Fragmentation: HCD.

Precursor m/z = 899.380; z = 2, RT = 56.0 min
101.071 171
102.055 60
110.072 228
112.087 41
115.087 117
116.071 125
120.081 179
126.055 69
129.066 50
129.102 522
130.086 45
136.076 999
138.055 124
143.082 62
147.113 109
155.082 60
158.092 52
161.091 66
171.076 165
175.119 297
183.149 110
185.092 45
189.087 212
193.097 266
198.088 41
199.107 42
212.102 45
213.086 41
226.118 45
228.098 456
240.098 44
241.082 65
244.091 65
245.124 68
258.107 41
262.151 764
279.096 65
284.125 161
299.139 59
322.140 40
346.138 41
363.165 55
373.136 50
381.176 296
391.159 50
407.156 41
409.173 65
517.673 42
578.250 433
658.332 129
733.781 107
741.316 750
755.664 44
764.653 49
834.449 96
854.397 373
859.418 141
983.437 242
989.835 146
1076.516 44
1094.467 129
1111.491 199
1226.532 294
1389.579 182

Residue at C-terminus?
That is arginine (R).

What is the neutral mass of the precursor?
The expression (m/z − 1.00728) × 2 evaluates to 1796.745 Da.

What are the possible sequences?
STGYYDQEIYGGSDSR
Reliability: 0.99

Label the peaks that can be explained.
175.119 is y1 +R, 262.151 is y2 +S, 578.250 is y6, 741.316 is y7 +Y, 854.397 is y8 +I, 983.437 is y9 +E, 1111.491 is y10 +Q, 1226.532 is y11 +D, 1389.579 is y12 +Y, 189.087 is b2 +ST, 409.173 is b4 +GY, 158.092 is y1-NH3, 245.124 is y2-NH3, 1094.467 is y10-NH3, 171.076 is b2-H2O, 228.098 is b3-H2O, 391.159 is b4-H2O, 161.091 is a2, 381.176 is a4, 240.098 is int(QE-H2O), 244.091 is int(DQ), 258.107 is int(QE), 279.096 is int(YD), 322.140 is int(TGY), 373.136 is int(DQE), 407.156 is int(YDQ), 101.071 is imm Q, 102.055 is imm E, 112.087 is imm R-NH3, 136.076 is imm Y

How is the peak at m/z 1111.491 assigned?
The ion observed at m/z 1111.491 is y10. It represents the last 10 residues (QEIYGGSDSR), charge 1+.

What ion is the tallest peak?
Peak m/z 136.076 -> imm Y: the immonium ion of tyrosine.

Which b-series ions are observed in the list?
b2 and b4.